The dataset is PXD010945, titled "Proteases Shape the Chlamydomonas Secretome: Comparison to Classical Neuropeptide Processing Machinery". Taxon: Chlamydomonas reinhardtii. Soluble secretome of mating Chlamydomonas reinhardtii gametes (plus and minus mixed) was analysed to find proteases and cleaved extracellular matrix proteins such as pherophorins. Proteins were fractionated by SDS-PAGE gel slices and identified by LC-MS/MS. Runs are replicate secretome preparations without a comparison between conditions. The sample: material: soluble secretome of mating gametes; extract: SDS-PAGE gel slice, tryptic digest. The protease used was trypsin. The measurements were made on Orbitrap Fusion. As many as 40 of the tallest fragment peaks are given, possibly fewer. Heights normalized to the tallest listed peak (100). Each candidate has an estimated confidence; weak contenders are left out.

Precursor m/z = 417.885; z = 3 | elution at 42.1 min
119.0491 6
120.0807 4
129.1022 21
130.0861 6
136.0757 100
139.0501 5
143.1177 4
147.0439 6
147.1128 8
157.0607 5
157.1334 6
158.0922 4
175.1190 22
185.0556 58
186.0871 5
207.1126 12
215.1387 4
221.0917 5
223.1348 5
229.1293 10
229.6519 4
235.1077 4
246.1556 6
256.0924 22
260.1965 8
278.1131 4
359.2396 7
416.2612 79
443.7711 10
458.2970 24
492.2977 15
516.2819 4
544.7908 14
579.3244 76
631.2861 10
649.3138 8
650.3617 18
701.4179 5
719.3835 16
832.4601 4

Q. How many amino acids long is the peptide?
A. A total of 12 residues.

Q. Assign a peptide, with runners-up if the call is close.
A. YGGAAMKDPTLK, probability 99%

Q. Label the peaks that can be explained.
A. 147.1128 y1; 260.1965 y2; 458.2970 y4; 229.6519 y4^2; 701.4179 y6; 832.4601 y7; 516.2819 y10^2; 544.7908 y11^2; 221.0917 b2; 278.1131 b3; 129.1022 y1-H2O; 130.0861 y1-NH3; 186.0871 internal-GGA; 136.0757 imm(Y)

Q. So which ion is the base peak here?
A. It is imm(Y) at m/z 136.0757: the immonium ion of tyrosine.

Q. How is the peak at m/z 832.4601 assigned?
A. The ion y7 accounts for m/z 832.4601: the last 7 residues (MKDPTLK), charge 1+.

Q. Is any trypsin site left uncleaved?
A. 1 left uncut: after K7.

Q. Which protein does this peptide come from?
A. acetylglutamate kinase (CHLRE_01g015000v5, A8HPI1), residues 86 to 97.